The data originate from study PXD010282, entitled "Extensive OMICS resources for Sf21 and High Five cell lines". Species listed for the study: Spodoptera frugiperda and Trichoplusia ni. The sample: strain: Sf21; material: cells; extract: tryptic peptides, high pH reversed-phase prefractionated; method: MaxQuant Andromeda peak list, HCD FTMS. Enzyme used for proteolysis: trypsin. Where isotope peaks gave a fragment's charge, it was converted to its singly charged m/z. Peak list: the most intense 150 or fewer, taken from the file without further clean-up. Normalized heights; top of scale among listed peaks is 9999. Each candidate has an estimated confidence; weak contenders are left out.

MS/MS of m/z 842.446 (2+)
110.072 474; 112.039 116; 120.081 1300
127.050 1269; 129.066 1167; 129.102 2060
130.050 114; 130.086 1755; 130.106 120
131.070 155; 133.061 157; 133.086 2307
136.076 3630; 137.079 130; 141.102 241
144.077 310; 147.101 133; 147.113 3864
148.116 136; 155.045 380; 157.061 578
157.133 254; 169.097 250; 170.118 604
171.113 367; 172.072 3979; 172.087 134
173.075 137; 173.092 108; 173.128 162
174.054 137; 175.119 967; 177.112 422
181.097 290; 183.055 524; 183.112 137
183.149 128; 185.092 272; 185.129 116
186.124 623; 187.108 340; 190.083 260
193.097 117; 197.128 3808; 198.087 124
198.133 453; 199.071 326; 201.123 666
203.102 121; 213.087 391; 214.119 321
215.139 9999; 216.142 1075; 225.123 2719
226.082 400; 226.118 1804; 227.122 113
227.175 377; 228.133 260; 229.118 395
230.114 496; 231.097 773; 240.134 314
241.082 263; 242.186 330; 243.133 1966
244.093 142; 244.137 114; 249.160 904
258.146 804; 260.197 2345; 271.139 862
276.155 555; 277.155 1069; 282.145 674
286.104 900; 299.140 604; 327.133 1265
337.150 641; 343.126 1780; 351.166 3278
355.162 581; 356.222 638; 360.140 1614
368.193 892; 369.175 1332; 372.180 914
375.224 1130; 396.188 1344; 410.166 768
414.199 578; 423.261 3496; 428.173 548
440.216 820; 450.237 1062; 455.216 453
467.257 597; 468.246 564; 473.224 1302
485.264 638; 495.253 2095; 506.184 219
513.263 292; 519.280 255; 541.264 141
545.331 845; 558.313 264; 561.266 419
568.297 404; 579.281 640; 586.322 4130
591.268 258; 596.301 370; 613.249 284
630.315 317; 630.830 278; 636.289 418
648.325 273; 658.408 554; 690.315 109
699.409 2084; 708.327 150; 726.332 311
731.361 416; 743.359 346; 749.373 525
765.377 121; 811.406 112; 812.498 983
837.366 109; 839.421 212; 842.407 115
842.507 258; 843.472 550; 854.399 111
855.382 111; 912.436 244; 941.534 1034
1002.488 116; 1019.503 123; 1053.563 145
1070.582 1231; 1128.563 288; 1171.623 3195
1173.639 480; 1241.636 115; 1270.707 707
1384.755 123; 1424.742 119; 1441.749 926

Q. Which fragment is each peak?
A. y1-H2O at 129.102, y1-NH3 at 130.086, y1-H2O+i at 130.106, imm Y at 136.076, imm Y+i at 137.079, int GN-CO at 144.077, y1 at 147.113, y1+i at 148.116, int IG at 171.113, int GN at 172.072, int GN+i at 173.075, int VT-CO at 173.128, int VT-H2O at 183.112, int NV-CO at 186.124, int VT at 201.123, int TE-CO at 203.102, int TE-H2O at 213.087, int NV at 214.119, a2 at 215.139, a2+i at 216.142, b2-H2O at 225.123, int IL at 227.175, int TE at 231.097, y2-H2O at 242.186, b2 at 243.133, b2+i at 244.137, int LY-CO at 249.160, y2 at 260.197, int GNV at 271.139, int LY at 277.155, b3-H2O at 282.145, int YY-CO at 299.140, int YY at 327.133, int TEE at 360.140, b4-H2O at 396.188, b4 at 414.199, y3 at 423.261, int LYY at 440.216, int TEEI at 473.224, int EEIL at 485.264, b5-H2O at 495.253, b5 at 513.263, int EILY at 519.280, y4 at 586.322, b6-H2O at 596.301, y5 at 699.409, b7-NH3 at 726.332, b7 at 743.359, y6 at 812.498, b8-H2O at 854.399, b8-NH3 at 855.382, y7 at 941.534, y8-NH3 at 1053.563, y8 at 1070.582, y9 at 1171.623, y10 at 1270.707, y11 at 1384.755, y12-NH3 at 1424.742, y12 at 1441.749

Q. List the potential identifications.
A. EIGNVTEEILYYLK [90%] / ELGNVTEEILYYLK [10%]